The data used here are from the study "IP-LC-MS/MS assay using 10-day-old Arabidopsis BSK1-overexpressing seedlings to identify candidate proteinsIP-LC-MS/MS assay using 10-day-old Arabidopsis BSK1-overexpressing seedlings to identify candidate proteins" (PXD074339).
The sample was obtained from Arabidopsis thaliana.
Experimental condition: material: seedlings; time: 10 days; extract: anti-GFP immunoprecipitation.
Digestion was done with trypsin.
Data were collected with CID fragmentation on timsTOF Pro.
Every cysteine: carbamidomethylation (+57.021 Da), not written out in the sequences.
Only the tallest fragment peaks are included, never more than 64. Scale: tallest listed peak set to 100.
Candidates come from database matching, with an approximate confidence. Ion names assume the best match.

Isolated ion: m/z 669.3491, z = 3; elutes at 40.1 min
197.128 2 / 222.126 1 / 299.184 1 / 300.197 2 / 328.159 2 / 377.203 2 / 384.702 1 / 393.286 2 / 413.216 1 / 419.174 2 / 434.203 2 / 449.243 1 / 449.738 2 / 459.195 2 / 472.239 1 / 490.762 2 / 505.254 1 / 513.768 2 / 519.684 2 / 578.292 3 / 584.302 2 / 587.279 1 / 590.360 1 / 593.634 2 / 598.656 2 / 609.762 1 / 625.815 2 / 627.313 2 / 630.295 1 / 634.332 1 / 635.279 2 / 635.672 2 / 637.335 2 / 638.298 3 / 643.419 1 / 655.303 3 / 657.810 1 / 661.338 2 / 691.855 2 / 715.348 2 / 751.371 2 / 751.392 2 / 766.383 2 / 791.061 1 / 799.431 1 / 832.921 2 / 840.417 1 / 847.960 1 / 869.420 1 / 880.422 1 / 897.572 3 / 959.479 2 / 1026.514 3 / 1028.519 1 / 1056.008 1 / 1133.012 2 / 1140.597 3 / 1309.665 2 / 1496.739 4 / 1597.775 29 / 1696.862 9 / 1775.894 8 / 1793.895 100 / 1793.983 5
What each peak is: 590.360 is y5 | 634.332 is y10^2 | 1597.775 is y13 +TDN | 1793.895 is y15 +PV | 880.422 is y7-NH3 | 625.815 is y10-NH3^2 | 840.417 is y14-NH3^2 | 1775.894 is y15-H2O | 197.128 is int(PV) | 655.303 is int(PVTDNQ)
Call: VLPVTDNQLEFCKEVSK - 50%